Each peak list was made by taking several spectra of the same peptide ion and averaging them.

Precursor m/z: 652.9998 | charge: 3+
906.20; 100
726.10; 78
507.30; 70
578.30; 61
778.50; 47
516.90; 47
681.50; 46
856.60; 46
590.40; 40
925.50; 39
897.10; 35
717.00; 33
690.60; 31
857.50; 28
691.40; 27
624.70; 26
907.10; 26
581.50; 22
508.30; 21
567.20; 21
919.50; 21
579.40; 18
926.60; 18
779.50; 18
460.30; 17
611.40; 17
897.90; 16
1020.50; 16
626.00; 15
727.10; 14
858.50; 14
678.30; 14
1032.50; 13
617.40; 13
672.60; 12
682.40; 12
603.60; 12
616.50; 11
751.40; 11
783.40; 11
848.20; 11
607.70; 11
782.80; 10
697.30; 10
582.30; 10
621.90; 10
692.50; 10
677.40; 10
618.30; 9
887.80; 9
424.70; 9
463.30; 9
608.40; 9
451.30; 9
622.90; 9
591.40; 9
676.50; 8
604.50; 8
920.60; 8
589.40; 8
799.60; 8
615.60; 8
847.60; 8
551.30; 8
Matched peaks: [(507.30, "y4"), (578.30, "y5 +A"), (691.40, "y6 +L"), (778.50, "y7 +S"), (925.50, "y8 +F"), (751.40, "b8"), (424.70, "b9 2+ +P"), (919.50, "b10 +A"), (460.30, "b10 2+"), (1032.50, "b11 +L"), (516.90, "b11 2+"), (590.40, "b12 2+ +F"), (690.60, "b14 2+ +SL"), (726.10, "b15 2+ +A"), (856.60, "b17 2+ +NM[Oxidation]"), (906.20, "b18 2+ +V"), (581.50, "b12-H2O 2+"), (681.50, "b14-H2O 2+"), (717.00, "b15-H2O 2+"), (847.60, "b17-H2O 2+"), (897.10, "b18-H2O 2+"), (508.30, "y4 M+1"), (579.40, "y5 M+1"), (692.50, "y6 M+1"), (779.50, "y7 M+1"), (920.60, "b10 M+1"), (926.60, "y8 M+1")]
Sequences that fit:
  HLSPDGSGPALFSLANM[Oxidation]VK	99%
Formula: C86H137N23O27S | Monoisotopic mass: 1955.9775 Da | Intensity explained: 66% | Organism: Escherichia coli | Residues the ladder does not order: H1-G8, N16-M17

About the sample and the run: The sample originates from Escherichia coli. How were the ions fragmented? By CID. Fragment tolerance: 0.5 m/z.